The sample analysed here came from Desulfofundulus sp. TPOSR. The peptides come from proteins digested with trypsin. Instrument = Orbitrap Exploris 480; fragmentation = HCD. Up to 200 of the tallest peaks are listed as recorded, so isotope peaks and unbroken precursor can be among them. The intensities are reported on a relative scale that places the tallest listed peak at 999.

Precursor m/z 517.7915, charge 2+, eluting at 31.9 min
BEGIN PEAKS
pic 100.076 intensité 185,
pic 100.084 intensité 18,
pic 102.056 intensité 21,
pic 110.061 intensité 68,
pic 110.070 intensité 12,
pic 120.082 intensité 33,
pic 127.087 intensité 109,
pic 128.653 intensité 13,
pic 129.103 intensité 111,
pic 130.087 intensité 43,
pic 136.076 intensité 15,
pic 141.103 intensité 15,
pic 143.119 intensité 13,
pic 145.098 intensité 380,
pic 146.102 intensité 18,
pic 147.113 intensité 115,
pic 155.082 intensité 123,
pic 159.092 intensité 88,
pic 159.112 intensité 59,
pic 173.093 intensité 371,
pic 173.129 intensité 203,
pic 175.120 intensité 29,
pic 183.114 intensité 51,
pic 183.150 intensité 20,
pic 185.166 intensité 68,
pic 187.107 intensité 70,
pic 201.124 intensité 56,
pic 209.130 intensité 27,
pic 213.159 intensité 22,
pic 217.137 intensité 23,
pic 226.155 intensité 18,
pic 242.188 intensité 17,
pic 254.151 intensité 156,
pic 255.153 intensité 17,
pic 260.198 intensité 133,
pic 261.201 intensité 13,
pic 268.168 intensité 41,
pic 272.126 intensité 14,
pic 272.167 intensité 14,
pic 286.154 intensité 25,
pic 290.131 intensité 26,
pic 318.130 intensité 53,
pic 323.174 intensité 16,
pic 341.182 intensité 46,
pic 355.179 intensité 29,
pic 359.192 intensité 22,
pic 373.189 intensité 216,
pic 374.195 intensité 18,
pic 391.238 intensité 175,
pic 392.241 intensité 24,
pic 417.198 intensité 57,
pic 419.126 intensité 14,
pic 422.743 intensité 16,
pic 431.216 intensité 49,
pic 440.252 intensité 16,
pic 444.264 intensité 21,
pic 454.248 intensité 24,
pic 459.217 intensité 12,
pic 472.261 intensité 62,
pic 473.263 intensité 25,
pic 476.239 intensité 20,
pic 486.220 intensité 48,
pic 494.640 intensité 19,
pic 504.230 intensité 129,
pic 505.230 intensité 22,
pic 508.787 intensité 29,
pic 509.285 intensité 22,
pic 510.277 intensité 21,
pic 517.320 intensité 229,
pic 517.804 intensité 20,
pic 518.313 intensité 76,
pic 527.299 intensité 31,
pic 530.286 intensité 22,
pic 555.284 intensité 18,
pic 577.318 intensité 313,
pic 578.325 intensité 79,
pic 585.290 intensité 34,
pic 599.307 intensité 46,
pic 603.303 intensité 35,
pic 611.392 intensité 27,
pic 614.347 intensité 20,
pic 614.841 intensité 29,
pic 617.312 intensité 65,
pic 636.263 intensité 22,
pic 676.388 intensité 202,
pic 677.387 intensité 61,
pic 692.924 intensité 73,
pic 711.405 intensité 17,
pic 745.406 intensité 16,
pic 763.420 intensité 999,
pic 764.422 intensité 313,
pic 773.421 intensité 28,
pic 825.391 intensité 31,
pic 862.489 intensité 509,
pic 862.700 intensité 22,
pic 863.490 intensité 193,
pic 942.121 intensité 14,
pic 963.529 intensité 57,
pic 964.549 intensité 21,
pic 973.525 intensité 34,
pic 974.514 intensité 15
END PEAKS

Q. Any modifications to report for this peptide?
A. No, there is none to report.

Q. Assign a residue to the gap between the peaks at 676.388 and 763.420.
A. Taking the difference yields 87.032, in agreement with serine (S), residue mass 87.032.

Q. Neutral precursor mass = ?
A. Neutral mass = 2 × (m/z − 1.00728) = 1033.568 Da.

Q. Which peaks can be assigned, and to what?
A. 147.113 y1, 260.198 y2, 391.238 y3, 577.318 y4, 676.388 y5, 763.420 y6, 862.489 y7, 963.529 y8, 173.093 b2, 359.192 b4, 129.103 y1-H2O, 130.087 y1-NH3, 242.188 y2-H2O, 745.406 y6-H2O, 422.743 y7-H2O++, 155.082 b2-H2O, 254.151 b3-H2O, 341.182 b4-H2O, 440.252 b5-H2O, 145.098 a2, 508.787 parent-H2O++, 159.112 int. VS-CO, 173.129 int. TV-CO, 183.114 int. TV-H2O, 187.107 int. VS, 201.124 int. TV, 286.154 int. VW, 290.131 int. WM-CO, 318.130 int. WM, 355.179 int. SVW-H2O, 373.189 int. SVW, 417.198 int. VWM, 431.216 int. WML, 472.261 int. VSVW, 504.230 int. SVWM, 159.092 imm. W, 146.102 a2 iso1, 255.153 b3-H2O iso1, 261.201 y2 iso1, 374.195 int. SVW iso1, 392.241 y3 iso1, 473.263 int. VSVW iso1, 505.230 int. SVWM iso1, 509.285 parent-H2O++ iso1, 578.325 y4 iso1, 677.387 y5 iso1, 764.422 y6 iso1, 863.490 y7 iso1

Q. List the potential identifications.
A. ATVSVWMLK
Chance of being right: 99%